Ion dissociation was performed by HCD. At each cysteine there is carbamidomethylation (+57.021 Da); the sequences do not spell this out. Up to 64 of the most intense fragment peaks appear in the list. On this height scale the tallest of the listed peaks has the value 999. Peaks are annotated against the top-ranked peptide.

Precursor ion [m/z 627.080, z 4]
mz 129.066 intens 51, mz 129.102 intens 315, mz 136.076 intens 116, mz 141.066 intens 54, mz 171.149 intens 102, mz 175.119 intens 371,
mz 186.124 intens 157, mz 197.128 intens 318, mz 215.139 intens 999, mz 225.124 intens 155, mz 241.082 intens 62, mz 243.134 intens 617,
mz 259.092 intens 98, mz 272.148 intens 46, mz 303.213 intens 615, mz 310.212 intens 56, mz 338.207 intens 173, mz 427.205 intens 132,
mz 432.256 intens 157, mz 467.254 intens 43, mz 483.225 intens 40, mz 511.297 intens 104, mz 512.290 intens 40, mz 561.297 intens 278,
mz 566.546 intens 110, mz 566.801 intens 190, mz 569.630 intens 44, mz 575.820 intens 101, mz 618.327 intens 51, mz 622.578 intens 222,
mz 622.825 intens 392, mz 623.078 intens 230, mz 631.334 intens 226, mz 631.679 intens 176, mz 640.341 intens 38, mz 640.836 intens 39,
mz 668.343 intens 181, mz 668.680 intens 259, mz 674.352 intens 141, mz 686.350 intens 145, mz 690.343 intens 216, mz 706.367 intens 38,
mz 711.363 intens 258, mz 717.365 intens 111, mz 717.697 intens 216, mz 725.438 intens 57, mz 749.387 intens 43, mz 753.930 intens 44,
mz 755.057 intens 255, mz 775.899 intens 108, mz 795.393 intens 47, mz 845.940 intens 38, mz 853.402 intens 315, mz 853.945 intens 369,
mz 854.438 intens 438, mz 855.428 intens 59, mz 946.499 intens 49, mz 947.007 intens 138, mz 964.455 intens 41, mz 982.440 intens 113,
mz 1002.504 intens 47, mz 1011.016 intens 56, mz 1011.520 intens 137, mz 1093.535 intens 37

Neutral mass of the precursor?
Multiplying (m/z − 1.00728) by 4 gives a neutral mass of 2504.291 Da.

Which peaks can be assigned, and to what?
- imm Y, 136.076
- y(1), 175.119
- int GK, 186.124
- a(2), 215.139
- b(2)-18, 225.124
- int EE-18, 241.082
- b(2), 243.134
- int EE, 259.092
- y(4)-18^2, 272.148
- y(2), 303.213
- b(3)-18, 338.207
- y(6)^2, 427.205
- y(3), 432.256
- b(4)-18, 467.254
- y(4), 561.297
- y(19)^4, 566.546
- y(19)^4 isotope, 566.801
- y(14)^3, 569.630
- parent-18^4, 622.578
- parent-17^4, 622.825
- parent-17^4 isotope, 623.078
- y(16)^3, 631.334
- y(17)^3, 674.352
- y(5), 690.343
- y(18)^3, 717.365
- y(18)^3 isotope, 717.697
- y(19)^3, 755.057
- y(12)^2, 775.899
- y(6), 853.402
- y(14)^2, 853.945
- y(16)^2, 946.499
- y(7), 982.440
- y(17)-17^2, 1002.504
- y(17)^2, 1011.016

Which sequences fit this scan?
#1 ELLEEGKGVIRGNKEYEEEKR (99%)